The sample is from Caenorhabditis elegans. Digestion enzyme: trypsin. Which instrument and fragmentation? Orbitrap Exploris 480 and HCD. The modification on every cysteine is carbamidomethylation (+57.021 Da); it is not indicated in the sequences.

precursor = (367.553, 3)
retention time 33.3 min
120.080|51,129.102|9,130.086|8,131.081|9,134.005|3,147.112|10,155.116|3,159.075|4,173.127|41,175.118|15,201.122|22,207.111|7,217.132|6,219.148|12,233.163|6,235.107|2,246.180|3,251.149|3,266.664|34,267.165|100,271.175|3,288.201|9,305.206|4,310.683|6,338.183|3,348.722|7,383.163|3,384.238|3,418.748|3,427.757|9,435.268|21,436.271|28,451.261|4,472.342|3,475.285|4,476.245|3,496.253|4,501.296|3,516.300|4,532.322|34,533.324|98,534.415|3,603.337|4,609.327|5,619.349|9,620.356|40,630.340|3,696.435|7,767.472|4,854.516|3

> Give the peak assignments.
- 120.080: immonium F
- 129.102: y1-H2O
- 130.086: y1-NH3
- 147.112: y1
- 219.148: a2
- 246.180: y2
- 305.206: y5^2+
- 348.722: y6^2+
- 384.238: y7^2+
- 418.748: y8-H2O^2+
- 427.757: y8^2+
- 472.342: y4
- 501.296: y9^2+
- 696.435: y6
- 767.472: y7
- 854.516: y8

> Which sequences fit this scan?
VFSASHLLVK [99%]

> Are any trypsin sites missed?
No.

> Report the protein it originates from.
Fungal_trans domain-containing protein (CELE_T02E1.2, O02293), residues 24 to 33.